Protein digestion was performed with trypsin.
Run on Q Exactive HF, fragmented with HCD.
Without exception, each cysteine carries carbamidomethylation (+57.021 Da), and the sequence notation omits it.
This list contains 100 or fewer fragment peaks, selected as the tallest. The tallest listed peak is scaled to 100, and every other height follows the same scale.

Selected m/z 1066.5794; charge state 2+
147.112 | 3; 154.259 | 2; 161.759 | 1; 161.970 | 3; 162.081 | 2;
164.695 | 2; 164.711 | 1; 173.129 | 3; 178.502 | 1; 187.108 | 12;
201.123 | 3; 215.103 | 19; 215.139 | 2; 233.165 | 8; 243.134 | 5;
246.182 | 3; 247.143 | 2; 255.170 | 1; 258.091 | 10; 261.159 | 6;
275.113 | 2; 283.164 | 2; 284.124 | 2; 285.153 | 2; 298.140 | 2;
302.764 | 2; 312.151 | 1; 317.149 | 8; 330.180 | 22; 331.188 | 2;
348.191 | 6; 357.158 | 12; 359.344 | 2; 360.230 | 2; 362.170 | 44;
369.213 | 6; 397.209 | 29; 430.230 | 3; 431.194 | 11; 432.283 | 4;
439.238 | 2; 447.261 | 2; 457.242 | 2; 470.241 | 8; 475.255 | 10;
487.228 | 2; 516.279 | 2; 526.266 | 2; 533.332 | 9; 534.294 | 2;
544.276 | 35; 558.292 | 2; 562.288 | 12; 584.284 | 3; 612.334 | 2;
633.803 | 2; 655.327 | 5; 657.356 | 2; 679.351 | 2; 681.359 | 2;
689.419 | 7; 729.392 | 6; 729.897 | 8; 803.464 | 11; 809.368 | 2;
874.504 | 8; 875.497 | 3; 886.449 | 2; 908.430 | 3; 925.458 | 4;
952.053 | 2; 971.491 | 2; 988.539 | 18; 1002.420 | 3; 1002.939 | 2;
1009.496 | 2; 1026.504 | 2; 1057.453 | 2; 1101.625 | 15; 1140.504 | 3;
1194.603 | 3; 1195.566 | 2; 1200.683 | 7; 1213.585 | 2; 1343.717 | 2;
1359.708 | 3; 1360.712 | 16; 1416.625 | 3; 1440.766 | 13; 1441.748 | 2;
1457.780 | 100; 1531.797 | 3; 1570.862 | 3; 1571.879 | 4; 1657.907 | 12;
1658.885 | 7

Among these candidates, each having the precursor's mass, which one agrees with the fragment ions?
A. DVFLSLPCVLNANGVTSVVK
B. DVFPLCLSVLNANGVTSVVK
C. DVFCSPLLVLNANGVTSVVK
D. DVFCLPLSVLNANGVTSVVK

A fits best.

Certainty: 0.99
Identified fragments:
| m/z | ion |
|---|---|
| 147.112 | y1 |
| 246.182 | y2 |
| 432.283 | y4 |
| 533.332 | y5 |
| 689.419 | y7 |
| 803.464 | y8 |
| 874.504 | y9 |
| 988.539 | y10 |
| 1101.625 | y11 |
| 1200.683 | y12 |
| 1360.712 | y13 |
| 1457.780 | y14 |
| 729.392 | y14++ |
| 1570.862 | y15 |
| 1657.907 | y16 |
| 215.103 | b2 |
| 362.170 | b3 |
| 475.255 | b4 |
| 562.288 | b5 |
| 1343.717 | y13-NH3 |
| 1440.766 | y14-NH3 |
| 457.242 | b4-H2O |
| 544.276 | b5-H2O |
| 657.356 | b6-H2O |
| 187.108 | a2 |
| 447.261 | a4 |
| 534.294 | a5 |
| 173.129 | internal-LS-CO |
| 201.123 | internal-LS |
| 233.165 | internal-FL-CO |
| 247.143 | internal-VF |
| 258.091 | internal-PC |
| 261.159 | internal-FL |
| 330.180 | internal-FLS-H2O |
| 348.191 | internal-FLS |
| 357.158 | internal-PCV |
| 360.230 | internal-VFL |
| 470.241 | internal-LPCV |
| 584.284 | internal-PCVLN |
| 655.327 | internal-PCVLNA |
| 729.897 | y14++ M+1 |
| 1571.879 | y15 M+1 |